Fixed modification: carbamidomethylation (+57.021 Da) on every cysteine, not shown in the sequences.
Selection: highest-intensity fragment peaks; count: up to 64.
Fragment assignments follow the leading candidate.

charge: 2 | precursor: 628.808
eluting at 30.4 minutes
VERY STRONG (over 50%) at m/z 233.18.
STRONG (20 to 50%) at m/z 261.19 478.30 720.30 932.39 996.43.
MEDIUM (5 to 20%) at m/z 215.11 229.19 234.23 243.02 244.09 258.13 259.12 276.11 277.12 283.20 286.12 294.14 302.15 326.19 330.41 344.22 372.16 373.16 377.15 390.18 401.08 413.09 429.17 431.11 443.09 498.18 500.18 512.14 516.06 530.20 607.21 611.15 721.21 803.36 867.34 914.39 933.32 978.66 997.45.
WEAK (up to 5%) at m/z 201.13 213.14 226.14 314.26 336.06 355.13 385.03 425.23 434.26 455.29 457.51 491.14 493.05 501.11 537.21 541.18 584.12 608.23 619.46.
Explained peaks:
233.18: a2
243.02: b2-H2O
258.13: y2-H2O
261.19: b2
276.11: y2
372.16: b3-H2O
377.15: y3
390.18: b3
434.26: y7 2+
478.30: y4
537.21: b4
607.21: y5
608.23: y5 13C
720.30: y6
721.21: y6 13C
867.34: y7
996.43: y8
997.45: y8 13C
Assignment: FIEM[Oxidation]IETTEK [almost certain]
Elemental formula: C55H89N11O20S
Bond coverage: 7 of 9
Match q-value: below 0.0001
Protein match: Carbamoyl phosphate synthase pyrimidine-specific small chain (pyrAA, P25993)
Protein positions: 346-355
Precursor neutral mass: 1255.601 Da
Order taken from the database: F1-I2, E9-K10

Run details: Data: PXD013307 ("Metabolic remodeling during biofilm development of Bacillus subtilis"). The sample originates from Bacillus subtilis subsp. subtilis NCIB 3610 = ATCC 6051 = DSM 10. Proteolysis was carried out with trypsin. For these spectra the fragmentation method was HCD. MS2 resolution: low (0.5 m/z tolerance).